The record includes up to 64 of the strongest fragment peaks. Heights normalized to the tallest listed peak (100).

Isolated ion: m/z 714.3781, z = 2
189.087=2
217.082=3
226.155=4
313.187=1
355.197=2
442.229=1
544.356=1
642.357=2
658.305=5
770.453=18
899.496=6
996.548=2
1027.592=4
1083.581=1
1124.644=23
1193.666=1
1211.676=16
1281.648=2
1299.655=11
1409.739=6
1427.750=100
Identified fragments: {"y4": 544.356, "y6": 770.453, "y7": 899.496, "y8": 1027.592, "y9": 1124.644, "y10": 1211.676, "b2": 217.082, "b6": 658.305, "b11": 1281.648, "y10-H2O": 1193.666, "a2": 189.087, "prec": 1427.750, "SPK internal": 313.187, "PKE internal": 355.197, "ESPK internal": 442.229}
Match: SESPKEPEQLRK [99%]
Backbone bonds with an ion: 7 of 11 | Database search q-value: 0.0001 | Precursor neutral mass: 1426.742 Da | Stretches of unproven order: S1-E2, P7-E8, Q9-R11

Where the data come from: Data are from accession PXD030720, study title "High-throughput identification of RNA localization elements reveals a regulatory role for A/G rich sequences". The sample comes from Mus musculus. Experimental condition: material: RNA pull-down eluate from differentiated neuronal cell lysate; extract: desthiobiotinylated RNA affinity purification. Enzymatic digestion was performed using trypsin. Data acquired on Q Exactive HF. Peaks come from MaxQuant's processed lists, in which most multiply charged fragments are given as 1+.